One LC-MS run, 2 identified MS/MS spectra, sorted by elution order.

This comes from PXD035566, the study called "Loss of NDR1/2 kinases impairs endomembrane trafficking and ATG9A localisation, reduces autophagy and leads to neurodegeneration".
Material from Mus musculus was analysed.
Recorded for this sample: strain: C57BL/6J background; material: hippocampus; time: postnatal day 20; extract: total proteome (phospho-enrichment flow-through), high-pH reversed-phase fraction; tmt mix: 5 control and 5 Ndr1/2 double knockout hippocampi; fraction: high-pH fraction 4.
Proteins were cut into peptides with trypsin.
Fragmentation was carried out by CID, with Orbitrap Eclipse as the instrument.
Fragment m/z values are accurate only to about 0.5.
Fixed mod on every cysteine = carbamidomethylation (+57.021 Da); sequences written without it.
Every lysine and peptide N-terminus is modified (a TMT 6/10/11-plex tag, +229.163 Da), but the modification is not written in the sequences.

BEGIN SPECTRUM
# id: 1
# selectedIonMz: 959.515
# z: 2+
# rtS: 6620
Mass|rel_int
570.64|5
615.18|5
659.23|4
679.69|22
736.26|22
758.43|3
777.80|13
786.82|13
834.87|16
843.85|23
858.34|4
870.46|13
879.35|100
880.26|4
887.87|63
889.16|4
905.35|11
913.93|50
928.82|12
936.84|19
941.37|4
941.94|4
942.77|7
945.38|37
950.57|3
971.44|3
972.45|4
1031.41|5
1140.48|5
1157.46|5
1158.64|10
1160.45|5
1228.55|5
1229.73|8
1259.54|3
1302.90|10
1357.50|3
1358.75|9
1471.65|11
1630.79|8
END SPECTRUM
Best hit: NTTLVEGANLCLDLR
Probability correct: 90%
PTMs: only the fixed ones
Calculated mass: 1917.0193 Da
Share of listed intensity explained: 19%
Protein's organism: Mus musculus
Ions assigned: 887.87 (b(6)), 870.46 (b(6)-NH3), 1630.79 (b(13)), 1160.45 (y(10)), 1031.41 (y(9)), 758.43 (b(5)), 1259.54 (y(11)), 950.57 (parent-H2O++)

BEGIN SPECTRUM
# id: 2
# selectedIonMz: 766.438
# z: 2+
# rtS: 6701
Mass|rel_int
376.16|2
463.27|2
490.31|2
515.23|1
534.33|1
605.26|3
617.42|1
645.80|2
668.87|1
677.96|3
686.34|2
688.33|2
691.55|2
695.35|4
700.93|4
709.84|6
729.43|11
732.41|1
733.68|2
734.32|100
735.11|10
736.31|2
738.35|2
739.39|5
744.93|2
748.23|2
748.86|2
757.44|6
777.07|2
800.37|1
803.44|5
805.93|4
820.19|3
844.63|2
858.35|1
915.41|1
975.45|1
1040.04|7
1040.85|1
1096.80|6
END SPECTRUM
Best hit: GEVVDVM[+15.9949]VIGRL
Probability correct: 90%
PTMs: oxidation on M7
Calculated mass: 1530.8643 Da
Share of listed intensity explained: 12%
Protein's organism: Mus musculus
Ions assigned: 729.43 (b(5)), 757.44 (parent-H2O++), 803.44 (y(7)), 700.93 (b(11)++)